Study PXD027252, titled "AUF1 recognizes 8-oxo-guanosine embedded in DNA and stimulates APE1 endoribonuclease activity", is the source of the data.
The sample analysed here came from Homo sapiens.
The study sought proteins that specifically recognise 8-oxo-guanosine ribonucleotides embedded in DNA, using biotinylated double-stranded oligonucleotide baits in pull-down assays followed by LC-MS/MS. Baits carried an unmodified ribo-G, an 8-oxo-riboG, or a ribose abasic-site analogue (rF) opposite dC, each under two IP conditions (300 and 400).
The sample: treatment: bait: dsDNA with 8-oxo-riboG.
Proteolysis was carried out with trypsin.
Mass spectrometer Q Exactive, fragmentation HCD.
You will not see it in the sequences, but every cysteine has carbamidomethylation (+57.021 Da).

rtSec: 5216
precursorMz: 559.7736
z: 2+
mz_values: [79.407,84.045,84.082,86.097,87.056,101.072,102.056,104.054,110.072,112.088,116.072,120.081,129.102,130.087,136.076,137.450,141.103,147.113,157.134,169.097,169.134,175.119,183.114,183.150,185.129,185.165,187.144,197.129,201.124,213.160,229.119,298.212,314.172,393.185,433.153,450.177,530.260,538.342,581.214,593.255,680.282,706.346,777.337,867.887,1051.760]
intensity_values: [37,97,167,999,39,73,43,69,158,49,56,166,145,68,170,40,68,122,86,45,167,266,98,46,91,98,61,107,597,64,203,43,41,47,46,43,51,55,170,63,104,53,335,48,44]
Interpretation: DLLPVMCDR
Assignment confidence: confident
Other possibilities: none found
Theoretical neutral mass: 1117.5260 Da | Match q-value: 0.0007 | Neutral mass: 1117.533 Da
Explained peaks: 86.097 = immonium L/I, 201.124 = a2, 777.337 = y6, 175.119 = y1, 229.119 = b2, 581.214 = y4, 169.134 = internal-PV-CO, 197.129 = internal-PV, 680.282 = y5, 104.054 = immonium M, 112.088 = immonium R-NH3, 433.153 = y3-NH3, 450.177 = y3